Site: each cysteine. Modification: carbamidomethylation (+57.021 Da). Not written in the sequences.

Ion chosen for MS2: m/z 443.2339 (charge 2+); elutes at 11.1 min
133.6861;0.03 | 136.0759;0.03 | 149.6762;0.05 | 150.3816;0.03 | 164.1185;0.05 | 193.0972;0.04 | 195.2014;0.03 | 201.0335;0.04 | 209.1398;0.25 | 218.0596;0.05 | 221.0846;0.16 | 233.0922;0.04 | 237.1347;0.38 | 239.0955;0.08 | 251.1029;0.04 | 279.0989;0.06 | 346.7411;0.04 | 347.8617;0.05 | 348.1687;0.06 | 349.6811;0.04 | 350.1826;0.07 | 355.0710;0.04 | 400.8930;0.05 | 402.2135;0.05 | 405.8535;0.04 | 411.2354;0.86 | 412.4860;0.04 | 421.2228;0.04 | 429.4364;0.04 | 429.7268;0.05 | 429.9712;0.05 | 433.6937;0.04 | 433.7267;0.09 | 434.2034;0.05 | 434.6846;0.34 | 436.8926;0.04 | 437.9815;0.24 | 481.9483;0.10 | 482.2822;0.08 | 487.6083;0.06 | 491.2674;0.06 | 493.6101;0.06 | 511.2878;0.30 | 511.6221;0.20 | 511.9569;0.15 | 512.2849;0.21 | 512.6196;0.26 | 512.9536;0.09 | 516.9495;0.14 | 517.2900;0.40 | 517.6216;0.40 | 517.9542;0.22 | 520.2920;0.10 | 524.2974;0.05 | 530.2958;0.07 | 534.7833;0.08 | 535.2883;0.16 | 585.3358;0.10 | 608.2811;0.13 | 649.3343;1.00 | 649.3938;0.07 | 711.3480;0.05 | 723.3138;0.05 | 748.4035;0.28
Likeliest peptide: HVEVM(+15.99)VR
Confidence in the match: 0.98
PTMs: oxidation on M5; Formula: C37H64N12O11S; Calculated monoisotopic mass: 884.4538 Da; Backbone bonds with an ion: 5 of 6; Protein: DNA-directed RNA polymerase subunit beta' (rpoC, P60284); Protein positions: 1070-1076
Ions assigned: a_2 209.1398; b_2 237.1347; b_3-H2O 348.1687; precursor-CH4SO(2+) 411.2354; y_3 421.2228; y_4 520.2920; y_5-CH4SO 585.3358; y_5 649.3343; b_6 711.3480; y_6 748.4035

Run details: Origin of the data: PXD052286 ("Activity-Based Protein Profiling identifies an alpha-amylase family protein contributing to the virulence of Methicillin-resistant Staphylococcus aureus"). Origin (species): Staphylococcus aureus. Experimental condition: strain: USA300 JE2; material: cells; medium: tryptic soy agar with 100 mM MgCl2; time: 24 h growth; extract: streptavidin enrichment of probe-labelled proteins. The protease used was trypsin. Acquisition: CID on LTQ Orbitrap.